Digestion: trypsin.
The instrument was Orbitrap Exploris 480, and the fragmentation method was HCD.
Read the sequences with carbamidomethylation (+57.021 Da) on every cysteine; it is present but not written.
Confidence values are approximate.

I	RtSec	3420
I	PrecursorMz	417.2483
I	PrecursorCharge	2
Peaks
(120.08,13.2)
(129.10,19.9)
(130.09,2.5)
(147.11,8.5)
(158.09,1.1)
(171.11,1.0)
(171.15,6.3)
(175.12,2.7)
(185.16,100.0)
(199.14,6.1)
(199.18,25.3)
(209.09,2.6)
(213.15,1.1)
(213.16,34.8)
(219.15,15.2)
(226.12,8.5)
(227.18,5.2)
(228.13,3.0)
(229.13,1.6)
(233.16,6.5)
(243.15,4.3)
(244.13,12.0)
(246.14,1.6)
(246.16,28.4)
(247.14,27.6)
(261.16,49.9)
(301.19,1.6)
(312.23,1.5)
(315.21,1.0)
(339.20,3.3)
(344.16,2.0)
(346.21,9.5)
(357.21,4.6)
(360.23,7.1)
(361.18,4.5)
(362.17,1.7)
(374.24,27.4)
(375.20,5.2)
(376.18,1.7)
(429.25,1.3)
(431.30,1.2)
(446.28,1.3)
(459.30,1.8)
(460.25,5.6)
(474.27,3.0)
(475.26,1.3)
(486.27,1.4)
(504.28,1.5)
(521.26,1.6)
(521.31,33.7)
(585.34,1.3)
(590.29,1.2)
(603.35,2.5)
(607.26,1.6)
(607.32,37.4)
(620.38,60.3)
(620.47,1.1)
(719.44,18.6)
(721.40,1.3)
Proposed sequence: LIFVDAR, 0.98
Calculated mass: 832.4807 Da
Precursor error: +1.6 ppm
Matched intensity: 26%
Bond coverage: 5 of 6
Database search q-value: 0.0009
Order not fixed by the main ion series: none
What each peak is: 607.32 y5; 246.16 y2; 374.24 b3; 199.18 a2; 120.08 Imm-F; 360.23 internal-IFV; 460.25 y4; 227.18 b2; 361.18 y3; 175.12 y1; 344.16 y3-17; 362.17 internal-FVD; 229.13 y2-17; 590.29 y5-17; 158.09 y1-17